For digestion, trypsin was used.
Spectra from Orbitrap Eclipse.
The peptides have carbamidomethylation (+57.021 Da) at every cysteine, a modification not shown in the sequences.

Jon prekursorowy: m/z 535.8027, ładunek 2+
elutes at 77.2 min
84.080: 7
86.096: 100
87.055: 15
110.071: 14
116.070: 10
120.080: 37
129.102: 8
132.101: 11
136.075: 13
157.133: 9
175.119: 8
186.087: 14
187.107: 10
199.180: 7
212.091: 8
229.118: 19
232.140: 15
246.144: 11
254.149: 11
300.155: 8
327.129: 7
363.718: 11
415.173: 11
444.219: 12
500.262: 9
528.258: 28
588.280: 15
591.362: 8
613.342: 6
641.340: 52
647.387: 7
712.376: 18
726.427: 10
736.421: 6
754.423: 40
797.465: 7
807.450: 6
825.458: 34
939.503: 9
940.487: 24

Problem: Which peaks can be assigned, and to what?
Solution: 86.096 [immonium L/I], 641.340 [b6], 754.423 [b7], 825.458 [b8], 528.258 [b5], 229.118 [y2-NH3], 87.055 [immonium N], 110.071 [immonium H], 186.087 [internal AN], 136.075 [immonium Y], 246.144 [y2], 132.101 [y1], 415.173 [b4], 726.427 [a7], 500.262 [a5], 939.503 [b9], 300.155 [y3-NH3], 797.465 [a8], 736.421 [b7-H2O], 807.450 [b8-H2O], 613.342 [a6]

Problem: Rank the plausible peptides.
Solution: YGHGILLANL - 99%